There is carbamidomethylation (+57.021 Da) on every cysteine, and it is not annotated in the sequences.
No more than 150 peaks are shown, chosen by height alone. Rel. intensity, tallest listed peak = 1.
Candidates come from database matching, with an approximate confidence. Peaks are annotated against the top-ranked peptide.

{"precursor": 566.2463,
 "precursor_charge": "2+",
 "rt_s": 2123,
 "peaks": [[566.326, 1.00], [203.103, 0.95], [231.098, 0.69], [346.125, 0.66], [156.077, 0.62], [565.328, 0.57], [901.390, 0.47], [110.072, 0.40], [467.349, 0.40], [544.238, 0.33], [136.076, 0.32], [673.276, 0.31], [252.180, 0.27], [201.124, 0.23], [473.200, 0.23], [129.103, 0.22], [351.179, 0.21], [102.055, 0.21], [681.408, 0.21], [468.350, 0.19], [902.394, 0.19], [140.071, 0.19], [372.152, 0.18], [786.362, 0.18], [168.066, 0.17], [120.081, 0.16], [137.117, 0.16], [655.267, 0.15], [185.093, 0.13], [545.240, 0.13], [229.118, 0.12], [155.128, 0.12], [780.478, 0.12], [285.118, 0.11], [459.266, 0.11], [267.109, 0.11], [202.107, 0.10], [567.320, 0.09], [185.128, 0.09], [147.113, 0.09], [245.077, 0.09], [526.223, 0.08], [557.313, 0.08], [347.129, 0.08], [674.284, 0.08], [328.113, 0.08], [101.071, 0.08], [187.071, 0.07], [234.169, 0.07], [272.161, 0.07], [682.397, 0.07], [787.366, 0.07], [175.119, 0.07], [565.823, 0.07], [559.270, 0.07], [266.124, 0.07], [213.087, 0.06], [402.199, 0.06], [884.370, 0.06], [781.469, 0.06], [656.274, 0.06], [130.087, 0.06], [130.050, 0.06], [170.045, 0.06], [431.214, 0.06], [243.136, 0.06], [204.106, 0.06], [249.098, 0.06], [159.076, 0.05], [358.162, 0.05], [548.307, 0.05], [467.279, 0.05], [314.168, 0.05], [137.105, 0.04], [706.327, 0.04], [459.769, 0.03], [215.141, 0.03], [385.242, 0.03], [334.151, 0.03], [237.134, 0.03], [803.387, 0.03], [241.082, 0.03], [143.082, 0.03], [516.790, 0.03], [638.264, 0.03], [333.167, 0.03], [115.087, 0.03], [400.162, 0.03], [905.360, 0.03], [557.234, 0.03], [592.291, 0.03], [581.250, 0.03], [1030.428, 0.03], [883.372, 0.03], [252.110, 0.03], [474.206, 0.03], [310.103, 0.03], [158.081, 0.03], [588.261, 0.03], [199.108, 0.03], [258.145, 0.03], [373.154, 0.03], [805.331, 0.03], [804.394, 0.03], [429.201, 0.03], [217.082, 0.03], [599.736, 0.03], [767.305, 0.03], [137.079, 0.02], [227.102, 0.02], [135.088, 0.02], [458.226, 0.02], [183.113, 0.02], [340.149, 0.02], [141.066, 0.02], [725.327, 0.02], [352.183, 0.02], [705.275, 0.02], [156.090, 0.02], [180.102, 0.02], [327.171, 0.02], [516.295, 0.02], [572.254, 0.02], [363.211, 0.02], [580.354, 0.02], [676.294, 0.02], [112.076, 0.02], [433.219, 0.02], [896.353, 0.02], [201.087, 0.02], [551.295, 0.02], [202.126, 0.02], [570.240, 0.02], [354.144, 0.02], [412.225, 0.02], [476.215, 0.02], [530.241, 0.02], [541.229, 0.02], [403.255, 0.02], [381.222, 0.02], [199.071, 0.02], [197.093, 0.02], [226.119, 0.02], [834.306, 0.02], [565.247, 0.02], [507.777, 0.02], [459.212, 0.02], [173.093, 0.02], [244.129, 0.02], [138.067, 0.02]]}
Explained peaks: 156.08 [y(1)]; 285.12 [y(2)]; 372.15 [y(3)]; 473.20 [y(4)]; 544.24 [y(5)]; 673.28 [y(6)]; 786.36 [y(7)]; 901.39 [y(8)]; 1030.43 [y(9)]; 231.10 [b(2)]; 346.13 [b(3)]; 459.21 [b(4)]; 138.07 [y(1)-H2O]; 267.11 [y(2)-H2O]; 354.14 [y(3)-H2O]; 526.22 [y(5)-H2O]; 655.27 [y(6)-H2O]; 883.37 [y(8)-H2O]; 213.09 [b(2)-H2O]; 328.11 [b(3)-H2O]; 570.24 [b(5)-H2O]; 203.10 [a(2)]; 431.21 [a(4)]; 557.23 [prec-H2O++]; 173.09 [internal AT]; 199.07 [internal SE-H2O]; 201.09 [internal EA]; 201.12 [internal DL-CO]; 215.14 [internal LE-CO]; 217.08 [internal SE]; 229.12 [internal DL]; 243.14 [internal LE]; 245.08 [internal ED]; 340.15 [internal EDL-H2O]; 358.16 [internal EDL]; 429.20 [internal DLEA]; 102.06 [immonium E]; 110.07 [immonium H]; 202.13 [internal DL-CO M+1]; 204.11 [a(2) M+1]; 347.13 [b(3) M+1]; 373.15 [y(3) M+1]; 474.21 [y(4) M+1]; 545.24 [y(5) M+1]; 656.27 [y(6)-H2O M+1]; 674.28 [y(6) M+1]; 787.37 [y(7) M+1]; 902.39 [y(8) M+1]
First choice: TEDLEATSEH, 99%
PTMs: none
Calculated mass: 1130.4728 Da

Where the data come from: organism=Homo sapiens. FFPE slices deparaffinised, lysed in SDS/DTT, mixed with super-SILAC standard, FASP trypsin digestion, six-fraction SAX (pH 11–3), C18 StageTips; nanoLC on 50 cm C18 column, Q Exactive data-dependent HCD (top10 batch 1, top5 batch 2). The sample: material: formalin-fixed paraffin-embedded tumor tissue; clinical group: diffuse large B-cell lymphoma; mixed: patient tumor and super-SILAC cell line standard; extract: tryptic peptides, strong anion exchange fractionation. Fragmentation by HCD.